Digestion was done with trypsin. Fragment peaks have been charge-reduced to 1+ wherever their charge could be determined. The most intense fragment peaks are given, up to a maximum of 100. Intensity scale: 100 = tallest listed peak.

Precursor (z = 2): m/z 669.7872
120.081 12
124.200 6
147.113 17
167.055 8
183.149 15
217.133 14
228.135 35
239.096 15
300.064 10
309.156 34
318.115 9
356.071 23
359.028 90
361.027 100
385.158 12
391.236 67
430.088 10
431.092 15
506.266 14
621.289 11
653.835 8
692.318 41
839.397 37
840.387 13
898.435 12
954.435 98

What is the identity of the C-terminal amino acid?
Lysine (K).

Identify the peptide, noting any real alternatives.
[Gln->pyro-Glu]-QAAMDFADDPFK
Estimated probability: 99%

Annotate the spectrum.
120.081 -> immonium F | 147.113 -> y1+ | 318.115 -> int(AMD) | 385.158 -> b4+ | 391.236 -> y3+ | 506.266 -> y4+ | 621.289 -> y5+ | 692.318 -> y6+ | 839.397 -> y7+ | 954.435 -> y8+

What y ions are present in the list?
y1, y3, y4, y5, y6, y7 and y8.

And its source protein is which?
Epidermal growth factor receptor substrate 15-like 1 (LOC113501223, A0A7E5WBN4, Trichoplusia ni), residues 731 to 742.

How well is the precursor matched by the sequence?
The computed m/z is 669.7872; the error is therefore 0.0 ppm.